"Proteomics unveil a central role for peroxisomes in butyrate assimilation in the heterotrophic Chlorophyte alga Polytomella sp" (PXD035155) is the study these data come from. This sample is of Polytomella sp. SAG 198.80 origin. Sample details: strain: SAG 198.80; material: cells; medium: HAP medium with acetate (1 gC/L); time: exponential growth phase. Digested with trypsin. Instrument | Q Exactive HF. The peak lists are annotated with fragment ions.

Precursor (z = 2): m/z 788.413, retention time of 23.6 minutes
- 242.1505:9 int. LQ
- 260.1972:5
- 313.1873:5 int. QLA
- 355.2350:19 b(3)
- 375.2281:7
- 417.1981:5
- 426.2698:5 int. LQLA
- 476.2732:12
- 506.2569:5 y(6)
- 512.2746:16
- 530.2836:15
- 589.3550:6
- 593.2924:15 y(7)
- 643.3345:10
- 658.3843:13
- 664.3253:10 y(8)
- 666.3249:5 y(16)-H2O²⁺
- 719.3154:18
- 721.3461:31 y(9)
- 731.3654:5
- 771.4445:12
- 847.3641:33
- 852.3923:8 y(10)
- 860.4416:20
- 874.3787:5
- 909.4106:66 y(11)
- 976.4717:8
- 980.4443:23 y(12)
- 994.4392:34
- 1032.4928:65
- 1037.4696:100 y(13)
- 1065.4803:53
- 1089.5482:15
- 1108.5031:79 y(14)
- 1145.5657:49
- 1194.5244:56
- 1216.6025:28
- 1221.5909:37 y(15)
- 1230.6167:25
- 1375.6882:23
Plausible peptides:
1. LLQLAGAGMGASSGGSAK: near certain, 99%
PTMs: none
Chemical formula: C65H114N20O23S
Monoisotopic mass: 1574.8086 Da
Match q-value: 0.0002
Source protein: Uncharacterized protein (PPAR00522_LOCUS12472, A0A7S0UZZ1)